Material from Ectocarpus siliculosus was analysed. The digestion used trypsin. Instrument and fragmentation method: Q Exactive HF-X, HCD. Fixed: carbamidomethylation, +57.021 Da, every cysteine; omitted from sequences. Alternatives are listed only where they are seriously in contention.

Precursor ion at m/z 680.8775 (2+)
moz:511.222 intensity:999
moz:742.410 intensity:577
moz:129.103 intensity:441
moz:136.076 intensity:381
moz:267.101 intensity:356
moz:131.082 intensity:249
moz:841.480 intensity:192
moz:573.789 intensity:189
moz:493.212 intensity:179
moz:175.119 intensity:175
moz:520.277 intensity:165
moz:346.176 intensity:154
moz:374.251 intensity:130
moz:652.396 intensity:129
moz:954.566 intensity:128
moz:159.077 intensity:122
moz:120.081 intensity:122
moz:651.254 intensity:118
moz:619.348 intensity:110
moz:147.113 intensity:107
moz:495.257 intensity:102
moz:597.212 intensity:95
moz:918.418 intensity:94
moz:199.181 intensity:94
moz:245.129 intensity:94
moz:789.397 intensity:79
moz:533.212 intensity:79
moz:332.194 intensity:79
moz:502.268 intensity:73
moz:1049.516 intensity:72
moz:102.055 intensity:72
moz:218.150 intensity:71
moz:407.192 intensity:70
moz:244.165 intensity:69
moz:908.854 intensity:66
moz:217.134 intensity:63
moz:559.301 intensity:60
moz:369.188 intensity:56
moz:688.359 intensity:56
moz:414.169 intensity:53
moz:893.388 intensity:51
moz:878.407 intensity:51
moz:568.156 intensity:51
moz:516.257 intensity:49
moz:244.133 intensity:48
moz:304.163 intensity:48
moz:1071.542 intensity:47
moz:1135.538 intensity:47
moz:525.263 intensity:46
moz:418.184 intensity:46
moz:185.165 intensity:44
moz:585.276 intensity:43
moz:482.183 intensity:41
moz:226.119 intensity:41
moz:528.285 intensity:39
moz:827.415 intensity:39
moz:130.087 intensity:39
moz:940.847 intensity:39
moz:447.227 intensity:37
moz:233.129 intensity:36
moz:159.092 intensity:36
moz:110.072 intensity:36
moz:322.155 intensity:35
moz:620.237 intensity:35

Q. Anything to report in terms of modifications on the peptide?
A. No modification to report.

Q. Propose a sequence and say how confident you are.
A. YDKLVPVLEER
How sure: 0.99

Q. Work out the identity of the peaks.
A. {"imm E": 102.055, "imm Y": 136.076, "y1": 175.119, "y2": 304.163, "b3": 407.192, "b4-H2O": 502.268, "b4": 520.277, "y4-H2O": 528.285, "b5": 619.348, "y6": 742.410, "y7": 841.480, "y8": 954.566}